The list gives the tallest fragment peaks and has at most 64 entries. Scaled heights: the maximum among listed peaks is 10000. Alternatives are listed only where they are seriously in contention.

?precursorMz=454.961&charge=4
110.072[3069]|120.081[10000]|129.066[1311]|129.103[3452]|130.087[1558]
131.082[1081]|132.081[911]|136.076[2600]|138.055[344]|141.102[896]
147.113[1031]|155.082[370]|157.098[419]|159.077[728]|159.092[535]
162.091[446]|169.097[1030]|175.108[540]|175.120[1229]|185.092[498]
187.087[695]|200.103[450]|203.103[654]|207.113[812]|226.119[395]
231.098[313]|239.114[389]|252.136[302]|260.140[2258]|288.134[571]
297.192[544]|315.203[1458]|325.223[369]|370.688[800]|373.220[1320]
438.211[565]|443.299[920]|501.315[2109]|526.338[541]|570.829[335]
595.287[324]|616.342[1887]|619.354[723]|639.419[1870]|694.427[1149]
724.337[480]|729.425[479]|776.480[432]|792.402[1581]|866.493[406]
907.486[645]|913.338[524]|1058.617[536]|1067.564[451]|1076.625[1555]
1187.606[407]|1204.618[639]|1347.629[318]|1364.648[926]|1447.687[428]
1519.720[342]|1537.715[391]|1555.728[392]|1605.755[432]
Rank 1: FSAM[Oxidation]C[Carbamidomethyl]HSNHIDKPTR [99%]
Chemical formula: C75H117N25O24S2
Monoisotopic mass: 1815.8145 Da
Intensity explained: 38%
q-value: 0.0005
Peaks accounted for:
110.072 imm. H
120.081 imm. F
175.120 y1
207.113 a2
288.134 b3-H2O
373.220 y3
501.315 y4
616.342 y5
729.425 y6
866.493 y7
1067.564 y9
1204.618 y10
1347.629 y11-NH3
1364.648 y11
1447.687 y12-CH4SO
1605.755 y14-CH4SO

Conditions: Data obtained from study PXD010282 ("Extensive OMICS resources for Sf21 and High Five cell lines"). The study's record names Spodoptera frugiperda and Trichoplusia ni. Sample details: strain: Sf21; material: cells; extract: tryptic peptides, high pH reversed-phase prefractionated; method: MaxQuant Andromeda peak list, HCD FTMS. Protease: trypsin. Fragments with a clear isotope pattern were recalculated as singly charged ions.